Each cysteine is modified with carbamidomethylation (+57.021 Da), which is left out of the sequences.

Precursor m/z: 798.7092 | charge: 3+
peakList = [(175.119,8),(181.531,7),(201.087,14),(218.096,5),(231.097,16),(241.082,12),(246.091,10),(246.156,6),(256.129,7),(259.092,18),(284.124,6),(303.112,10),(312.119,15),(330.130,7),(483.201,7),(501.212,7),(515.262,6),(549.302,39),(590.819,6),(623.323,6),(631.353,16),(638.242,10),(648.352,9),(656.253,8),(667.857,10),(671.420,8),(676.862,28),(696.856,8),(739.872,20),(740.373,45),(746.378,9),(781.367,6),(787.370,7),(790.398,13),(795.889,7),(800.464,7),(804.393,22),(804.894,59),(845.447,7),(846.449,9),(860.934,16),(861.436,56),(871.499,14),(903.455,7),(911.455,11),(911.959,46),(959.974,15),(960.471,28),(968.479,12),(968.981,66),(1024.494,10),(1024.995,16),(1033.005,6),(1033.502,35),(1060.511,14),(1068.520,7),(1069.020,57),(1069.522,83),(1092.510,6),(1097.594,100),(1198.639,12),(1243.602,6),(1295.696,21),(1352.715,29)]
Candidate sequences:
* EEAENTLQSFRQ[Deamidated]DVDNASLAR: 0.55
* EEAENTLQ[Deamidated]SFRQDVDNASLAR: 0.35
The fragments leave the site open.
Protein match: Vimentin (VIM, P08670); Taxon: Homo sapiens; Observed mass: 2393.106 Da
Peak assignments under the best match:
960.471,y_9+
804.393,y_14++
259.092,b_2+
860.934,y_15++
1024.995,y_18-NH3++ isotope
631.353,y_6+
231.097,a_2+
312.119,b_3-H2O+
959.974,y_17-NH3++
968.479,y_17++
241.082,b_2-H2O+
911.455,y_16++
1024.494,y_18-NH3++
746.378,y_7+
175.119,y_1+
656.253,b_6-H2O+
330.130,b_3+
1068.520,y_19++
845.447,y_8+
1033.005,y_18++
246.156,y_2+

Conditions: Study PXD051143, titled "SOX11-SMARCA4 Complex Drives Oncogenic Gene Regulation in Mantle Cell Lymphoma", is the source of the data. Origin (species): Homo sapiens. Conditions of this sample: strain: JVM2; material: nuclear protein extract; genotype: BioID2 only (control); treatment: doxycycline 0.1 ug/mL and biotin 50 uM; time: 24 h; extract: streptavidin pull-down of biotinylated proteins. Enzymatic digestion was performed using trypsin. Spectra were acquired by HCD fragmentation; the instrument was Orbitrap Fusion Lumos.